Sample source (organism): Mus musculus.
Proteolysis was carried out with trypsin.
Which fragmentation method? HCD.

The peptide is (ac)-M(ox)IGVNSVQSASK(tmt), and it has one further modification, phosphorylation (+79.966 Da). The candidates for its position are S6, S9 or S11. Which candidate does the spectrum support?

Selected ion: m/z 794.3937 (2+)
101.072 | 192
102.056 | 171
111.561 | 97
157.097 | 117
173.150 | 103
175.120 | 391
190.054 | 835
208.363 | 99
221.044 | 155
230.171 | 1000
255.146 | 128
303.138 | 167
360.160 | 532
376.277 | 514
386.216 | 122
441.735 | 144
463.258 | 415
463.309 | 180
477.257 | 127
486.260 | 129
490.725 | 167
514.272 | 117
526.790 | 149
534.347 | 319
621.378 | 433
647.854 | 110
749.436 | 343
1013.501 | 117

S6 is the site: (ac)-M(ox)IGVNS(ph)VQSASK(tmt). Compatible with y4 at 621.378 and y5 at 749.436: S6. Not compatible: S9. A fit to y3 at 534.347, y4 at 621.378 and y5 at 749.436 is obtained with S6 and not with S11.

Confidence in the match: 0.99
Assignments: 376.277 (y1); 463.309 (y2); 534.347 (y3); 621.378 (y4); 749.436 (y5); 190.054 (b1); 303.138 (b2); 360.160 (b3); 157.097 (int(GV)); 101.072 (immonium Q); 230.171 (intact tag)